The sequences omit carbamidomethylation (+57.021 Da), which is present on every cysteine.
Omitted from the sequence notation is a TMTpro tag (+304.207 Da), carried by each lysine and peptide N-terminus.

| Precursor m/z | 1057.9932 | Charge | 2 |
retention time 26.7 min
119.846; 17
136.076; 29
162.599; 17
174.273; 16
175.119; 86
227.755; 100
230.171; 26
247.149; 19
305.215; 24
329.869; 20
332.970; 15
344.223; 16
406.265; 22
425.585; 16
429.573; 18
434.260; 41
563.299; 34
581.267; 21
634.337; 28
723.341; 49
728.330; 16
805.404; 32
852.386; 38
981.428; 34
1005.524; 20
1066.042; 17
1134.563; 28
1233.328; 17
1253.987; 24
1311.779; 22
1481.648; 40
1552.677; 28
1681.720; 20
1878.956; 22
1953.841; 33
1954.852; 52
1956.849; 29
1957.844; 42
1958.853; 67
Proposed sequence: EEAGGGISEEEAAQYDR - 99%
Mods: only the fixed ones
Share of listed intensity explained: 48%
Organism: Homo sapiens
Labelled peaks: 175.119 -> y(1) | 581.267 -> y(4) | 723.341 -> y(6) | 852.386 -> y(7) | 981.428 -> y(8) | 1481.648 -> y(14) | 1552.677 -> y(15) | 1681.720 -> y(16) | 434.260 -> b(1) | 563.299 -> b(2) | 634.337 -> b(3) | 805.404 -> b(6) | 1005.524 -> b(8) | 1134.563 -> b(9) | 406.265 -> a(1) | 136.076 -> imm. Y | 305.215 -> cleaved tag

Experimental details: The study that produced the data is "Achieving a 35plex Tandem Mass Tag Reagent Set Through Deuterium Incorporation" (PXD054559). Sample origin: Homo sapiens. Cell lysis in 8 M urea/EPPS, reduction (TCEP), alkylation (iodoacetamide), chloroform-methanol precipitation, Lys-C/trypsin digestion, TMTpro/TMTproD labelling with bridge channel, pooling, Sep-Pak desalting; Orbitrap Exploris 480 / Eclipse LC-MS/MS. The sample: material: cells. The protease here was trypsin. Spectra were acquired by HCD fragmentation.